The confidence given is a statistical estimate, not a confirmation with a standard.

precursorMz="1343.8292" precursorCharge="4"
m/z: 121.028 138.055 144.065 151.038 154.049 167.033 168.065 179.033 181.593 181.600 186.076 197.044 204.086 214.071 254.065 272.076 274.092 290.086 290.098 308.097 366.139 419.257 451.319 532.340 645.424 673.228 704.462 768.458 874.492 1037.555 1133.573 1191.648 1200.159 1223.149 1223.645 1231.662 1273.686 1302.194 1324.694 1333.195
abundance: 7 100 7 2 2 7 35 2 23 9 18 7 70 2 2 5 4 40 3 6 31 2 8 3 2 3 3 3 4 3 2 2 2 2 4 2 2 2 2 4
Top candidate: [+304.2071]-NLINDYVSN[+2908.9848]QTQGM[+15.9949]IK[+304.2071] picked at isotope +1
Confidence: probable
Also possible: none
Elemental formula: C203[13C]14H354N32[15N]4O116S | Bond coverage: 8 of 15 | Source protein: Serine protease inhibitor A3K (Serpina3k, P07759) | Location: 177-192 | Organism: Mus musculus | Precursor neutral mass: 5371.288 Da (M+1 peak) | Order taken from the database: N4-D5, V7-S8, N9-Q12, G13-I15
Fragment matches:
138.055,oxonium HexNAc fragment
204.086,oxonium HexNAc
290.086,oxonium NeuGc-H2O
168.065,oxonium HexNAc-2H2O
366.139,oxonium HexHexNAc
186.076,oxonium HexNAc-H2O
451.319,y1
144.065,oxonium HexNAc fragment
308.097,oxonium NeuGc
874.492,b5
1223.645,b8
1333.195,Y1++
1037.555,b6
768.458,y4
704.462,y4-CH4SO
532.340,b2
1231.662,Y0++
645.424,b3
419.257,b1

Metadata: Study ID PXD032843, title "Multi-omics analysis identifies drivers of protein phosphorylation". The sample was prepared from Mus musculus. Sample conditions: strain: Collaborative Cross strains (mixed in multiplex); material: heart; treatment: fasted 6 hours; extract: Fe-NTA phosphopeptide enrichment; multiplexed samples: male and female mice of 58 Collaborative Cross strains plus pooled reference. enzyme=trypsin. Fragmentation method: HCD.